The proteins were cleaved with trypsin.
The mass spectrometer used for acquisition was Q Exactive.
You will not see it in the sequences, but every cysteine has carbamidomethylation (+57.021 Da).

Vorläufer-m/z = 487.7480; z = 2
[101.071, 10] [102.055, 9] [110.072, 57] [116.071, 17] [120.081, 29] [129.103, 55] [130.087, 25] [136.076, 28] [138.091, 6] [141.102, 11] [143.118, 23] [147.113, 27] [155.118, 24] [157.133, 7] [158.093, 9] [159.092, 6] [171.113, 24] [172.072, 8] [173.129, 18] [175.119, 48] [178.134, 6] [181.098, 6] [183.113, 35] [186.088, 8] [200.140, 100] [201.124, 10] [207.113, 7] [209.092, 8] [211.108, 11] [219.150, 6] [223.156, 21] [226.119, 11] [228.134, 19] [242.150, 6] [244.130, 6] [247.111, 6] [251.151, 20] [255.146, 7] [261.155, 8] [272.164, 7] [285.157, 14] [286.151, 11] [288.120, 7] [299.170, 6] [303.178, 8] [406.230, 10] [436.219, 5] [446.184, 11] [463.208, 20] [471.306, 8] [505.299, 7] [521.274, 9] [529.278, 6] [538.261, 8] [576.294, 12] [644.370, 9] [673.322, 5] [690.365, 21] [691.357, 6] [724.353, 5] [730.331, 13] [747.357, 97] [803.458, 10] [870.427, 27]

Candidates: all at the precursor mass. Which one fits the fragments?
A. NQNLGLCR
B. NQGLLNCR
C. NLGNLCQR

It's C: NLGNLCQR. How many b and y ions match? 1 for A, 1 for B and 7 for C.

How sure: very strong
Peak annotations: {"101.07": "immonium Q", "158.09": "y1-NH3", "175.12": "y1", "200.14": "a2", "211.11": "b2-NH3", "228.13": "b2", "285.16": "b3", "286.15": "y2-NH3", "303.18": "y2", "446.18": "y3-NH3", "463.21": "y3", "576.29": "y4", "730.33": "y6-NH3", "747.36": "y6"}